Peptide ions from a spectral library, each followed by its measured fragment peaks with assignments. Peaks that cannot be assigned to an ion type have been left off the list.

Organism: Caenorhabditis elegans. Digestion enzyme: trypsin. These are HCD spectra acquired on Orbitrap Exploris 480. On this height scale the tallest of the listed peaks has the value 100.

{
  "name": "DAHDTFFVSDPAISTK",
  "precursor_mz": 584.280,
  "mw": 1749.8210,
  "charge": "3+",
  "mz_values": [120.08, 129.10, 147.11, 169.10, 203.07, 284.12, 308.68, 324.13, 335.19, 371.15, 448.28, 519.31, 540.20, 616.36, 659.28, 669.26, 687.27, 731.39, 806.35, 816.32, 818.42, 834.33, 917.49],
  "intensity_values": [100.00, 9.11, 9.78, 10.94, 8.83, 7.91, 24.95, 5.74, 24.12, 7.71, 9.10, 7.97, 15.16, 67.48, 8.00, 25.05, 49.27, 12.43, 15.91, 7.89, 56.30, 47.07, 10.82],
  "assignment": ["Imm-F", "y1-18", "y1", "int. PA", "int. SD", "int. DPA", "y6(2+)", "b3", "y3", "int. SDPA", "y4", "y5", "b5", "y6", "a6", "b6-18", "b6", "y7", "a7", "b7-18", "y8", "b7", "y9"]
}
ID confidence: firm, 99%